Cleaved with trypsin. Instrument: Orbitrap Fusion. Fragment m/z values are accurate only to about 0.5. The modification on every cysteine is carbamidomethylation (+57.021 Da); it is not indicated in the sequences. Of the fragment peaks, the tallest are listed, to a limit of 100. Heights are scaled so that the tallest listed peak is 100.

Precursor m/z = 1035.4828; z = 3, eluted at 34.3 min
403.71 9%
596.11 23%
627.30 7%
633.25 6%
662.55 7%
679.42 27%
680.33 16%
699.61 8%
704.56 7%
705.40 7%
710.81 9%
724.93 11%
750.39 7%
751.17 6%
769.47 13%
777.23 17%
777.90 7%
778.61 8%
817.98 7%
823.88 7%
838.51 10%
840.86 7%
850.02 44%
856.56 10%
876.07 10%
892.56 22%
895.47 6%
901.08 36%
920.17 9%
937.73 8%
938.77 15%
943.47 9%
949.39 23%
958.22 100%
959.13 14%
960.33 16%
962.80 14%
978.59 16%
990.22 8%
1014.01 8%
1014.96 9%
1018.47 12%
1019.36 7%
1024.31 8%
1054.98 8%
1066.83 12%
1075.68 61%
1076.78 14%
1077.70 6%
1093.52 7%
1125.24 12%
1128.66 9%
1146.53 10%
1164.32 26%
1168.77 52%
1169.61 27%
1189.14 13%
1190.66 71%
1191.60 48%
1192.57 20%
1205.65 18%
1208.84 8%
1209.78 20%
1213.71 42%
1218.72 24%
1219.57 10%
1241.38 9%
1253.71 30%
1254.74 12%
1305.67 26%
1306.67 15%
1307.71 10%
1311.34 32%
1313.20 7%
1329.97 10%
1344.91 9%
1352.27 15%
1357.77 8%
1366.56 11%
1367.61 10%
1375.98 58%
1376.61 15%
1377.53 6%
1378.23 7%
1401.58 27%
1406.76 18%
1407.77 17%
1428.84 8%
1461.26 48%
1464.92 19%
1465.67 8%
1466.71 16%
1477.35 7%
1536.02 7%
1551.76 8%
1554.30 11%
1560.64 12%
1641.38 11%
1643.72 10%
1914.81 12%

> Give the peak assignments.
679.42 y5, 778.61 y6, 978.59 y8, 1093.52 y9, 1190.66 y10, 596.11 y10++, 1305.67 y11, 1406.76 y12, 1075.68 y19++, 1125.24 y20++, 750.39 y20+++, 1168.77 y21++, 1253.71 y23++, 1311.34 y24++, 1375.98 y25++, 769.47 b8, 1551.76 b16, 850.02 b17++, 1914.81 b19, 958.22 b19++, 1128.66 b22++, 1164.32 b23++, 1213.71 b24++, 1465.67 b28++, 838.51 b9-H2O, 1054.98 b21-H2O++, 856.56 b9 or y15++, 680.33 y5 isotope, 1191.60 y10 isotope, 1306.67 y11 isotope, 1407.77 y12 isotope

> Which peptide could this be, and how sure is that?
LAGIEDAVSVGDHEASFTDPDEAVEFVER [0.99]

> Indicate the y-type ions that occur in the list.
y5, y6, y8, y9, y10, y11, y12, y19, y20, y21, y23, y24 and y25.

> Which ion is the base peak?
m/z 958.22 = b19++; the first 19 residues (LAGIEDAVSVGDHEASFTD), charge 2+.

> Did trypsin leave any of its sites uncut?
No missed sites.